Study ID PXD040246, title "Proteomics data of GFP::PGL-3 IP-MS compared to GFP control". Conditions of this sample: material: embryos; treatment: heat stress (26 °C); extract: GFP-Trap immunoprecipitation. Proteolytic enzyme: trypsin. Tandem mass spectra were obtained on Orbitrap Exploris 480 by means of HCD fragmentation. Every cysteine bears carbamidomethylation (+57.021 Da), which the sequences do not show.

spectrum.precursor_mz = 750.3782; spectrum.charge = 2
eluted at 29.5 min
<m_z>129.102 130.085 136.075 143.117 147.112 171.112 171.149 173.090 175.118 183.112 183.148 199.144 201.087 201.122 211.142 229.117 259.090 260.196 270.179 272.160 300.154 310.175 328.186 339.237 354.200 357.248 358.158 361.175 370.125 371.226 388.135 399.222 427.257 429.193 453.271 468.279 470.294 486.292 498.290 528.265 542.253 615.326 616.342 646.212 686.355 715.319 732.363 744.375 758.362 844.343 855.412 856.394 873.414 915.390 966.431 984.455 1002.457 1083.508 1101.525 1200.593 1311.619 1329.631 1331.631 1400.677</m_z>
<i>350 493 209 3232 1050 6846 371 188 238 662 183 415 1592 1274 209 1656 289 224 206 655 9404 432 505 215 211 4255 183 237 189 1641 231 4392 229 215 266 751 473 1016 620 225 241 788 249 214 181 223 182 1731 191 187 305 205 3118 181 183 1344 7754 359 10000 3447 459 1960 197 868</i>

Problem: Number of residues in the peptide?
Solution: The peptide is 13 residues long.

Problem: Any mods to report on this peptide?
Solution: Modifications to report: none.

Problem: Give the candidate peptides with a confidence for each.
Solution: VAEVVEEEEEPIK [99%]

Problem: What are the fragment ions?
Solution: y1-H2O 129.102; y1-NH3 130.085; a2 143.117; y1 147.112; b2 171.112; int. VV-CO 171.149; int. AE-CO 173.090; int. PI-CO 183.148; int. VV 199.144; int. AE 201.087; int. EV-CO 201.122; int. PI 211.142; int. EV 229.117; int. EE 259.090; y2 260.196; a3 272.160; b3 300.154; int. EVV-H2O 310.175; int. EVV 328.186; y3-H2O 339.237; y3 357.248; int. VEE 358.158; int. EEE-H2O 370.125; a4 371.226; int. EEE 388.135; b4 399.222; y4-H2O 468.279; a5 470.294; y4 486.292; b5 498.290; y5 615.326; y6 744.375; y7-H2O 855.412; y7-NH3 856.394; y7 873.414; y8-H2O 984.455; y8 1002.457; y9-H2O 1083.508; y9 1101.525; y10 1200.593; y11-H2O 1311.619; y11 1329.631; y12 1400.677

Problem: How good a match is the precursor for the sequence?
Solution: Taking 750.3774 as the calculated m/z, the error equals +1.1 ppm.